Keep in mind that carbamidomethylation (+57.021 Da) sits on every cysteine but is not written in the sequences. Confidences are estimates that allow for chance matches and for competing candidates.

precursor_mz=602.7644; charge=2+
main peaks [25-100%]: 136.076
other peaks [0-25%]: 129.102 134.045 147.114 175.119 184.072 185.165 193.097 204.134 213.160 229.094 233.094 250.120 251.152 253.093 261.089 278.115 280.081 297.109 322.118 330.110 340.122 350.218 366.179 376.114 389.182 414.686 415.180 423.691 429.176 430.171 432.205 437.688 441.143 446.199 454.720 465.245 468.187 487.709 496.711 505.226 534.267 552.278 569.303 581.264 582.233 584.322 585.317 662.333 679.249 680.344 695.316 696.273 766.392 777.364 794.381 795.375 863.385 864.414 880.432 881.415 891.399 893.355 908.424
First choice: VIHDSQNNYD
Confidence: near certain
Mods: none
Elemental formula: C50H73N15O20
Monoisotopic mass: 1203.5156 Da
Matched intensity: 70%
Protein: Vitellogenin (VG, Q27309)
Location: 156-165
Protein's organism: Bombyx mori
Neutral mass: 1203.514 Da
Peptide ends: one end was not made by the enzyme
Order taken from the database: V1-I2
Marked peaks: [(134.045, "y1"), (136.076, "immonium Y"), (185.165, "a2"), (213.160, "b2"), (229.094, "internal-NN"), (250.120, "internal-NY-CO"), (251.152, "internal-IH"), (253.093, "internal-HD"), (278.115, "internal-NY"), (297.109, "y2"), (350.218, "b3"), (366.179, "internal-IHD"), (389.182, "b7-NH3++"), (446.199, "b8-NH3++"), (454.720, "b8++"), (465.245, "b4"), (468.187, "internal-HDSQ"), (534.267, "b5-H2O"), (552.278, "b5"), (662.333, "b6-H2O"), (680.344, "b6"), (794.381, "b7"), (880.432, "a8"), (891.399, "b8-NH3"), (908.424, "b8")]

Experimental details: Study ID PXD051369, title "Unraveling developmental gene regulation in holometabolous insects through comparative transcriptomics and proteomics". The specimen is from Bombyx mori. Recorded for this sample: material: whole animal; time: egg, freshly laid (white); stage: egg. Protease used: trypsin. Fragment spectra were generated by HCD and measured on Orbitrap Exploris 480.